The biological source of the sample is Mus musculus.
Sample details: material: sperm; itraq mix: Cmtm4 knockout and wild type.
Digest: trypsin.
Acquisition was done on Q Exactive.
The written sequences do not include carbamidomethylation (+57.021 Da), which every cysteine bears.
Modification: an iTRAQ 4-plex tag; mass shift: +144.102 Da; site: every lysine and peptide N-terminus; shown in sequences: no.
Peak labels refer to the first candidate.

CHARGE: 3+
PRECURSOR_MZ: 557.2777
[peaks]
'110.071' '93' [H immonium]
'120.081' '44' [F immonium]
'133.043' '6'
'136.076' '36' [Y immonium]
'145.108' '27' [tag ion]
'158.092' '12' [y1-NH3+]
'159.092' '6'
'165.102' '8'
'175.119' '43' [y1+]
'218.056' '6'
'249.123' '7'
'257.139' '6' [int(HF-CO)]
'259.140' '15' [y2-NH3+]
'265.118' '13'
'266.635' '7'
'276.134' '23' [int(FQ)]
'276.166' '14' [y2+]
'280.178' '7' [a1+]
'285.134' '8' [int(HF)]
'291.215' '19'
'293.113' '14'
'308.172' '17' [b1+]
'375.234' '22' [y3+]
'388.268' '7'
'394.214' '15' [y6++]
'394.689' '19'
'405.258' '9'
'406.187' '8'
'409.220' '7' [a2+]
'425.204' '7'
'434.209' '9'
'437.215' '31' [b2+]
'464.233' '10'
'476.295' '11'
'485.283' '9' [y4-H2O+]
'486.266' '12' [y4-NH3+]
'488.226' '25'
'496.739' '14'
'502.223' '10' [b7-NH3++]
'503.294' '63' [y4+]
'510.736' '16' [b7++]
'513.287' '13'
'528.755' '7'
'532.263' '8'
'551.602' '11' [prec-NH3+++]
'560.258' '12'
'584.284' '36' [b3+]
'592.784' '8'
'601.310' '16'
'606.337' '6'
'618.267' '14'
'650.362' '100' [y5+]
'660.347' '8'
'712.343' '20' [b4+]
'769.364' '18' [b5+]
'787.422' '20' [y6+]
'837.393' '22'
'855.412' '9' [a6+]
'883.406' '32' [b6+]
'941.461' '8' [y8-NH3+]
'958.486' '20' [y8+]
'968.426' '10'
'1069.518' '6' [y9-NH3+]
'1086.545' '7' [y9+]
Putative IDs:
1. YEFQGNHFQVTR (0.99)
Modifications: only the fixed ones
Formula: C73[13C]3H108N21[15N]O21
Calculated mass: 1668.8130 Da
Explained intensity: 71%
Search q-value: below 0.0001
Precursor neutral mass: 1668.811 Da
Residues whose order the peaks leave open: none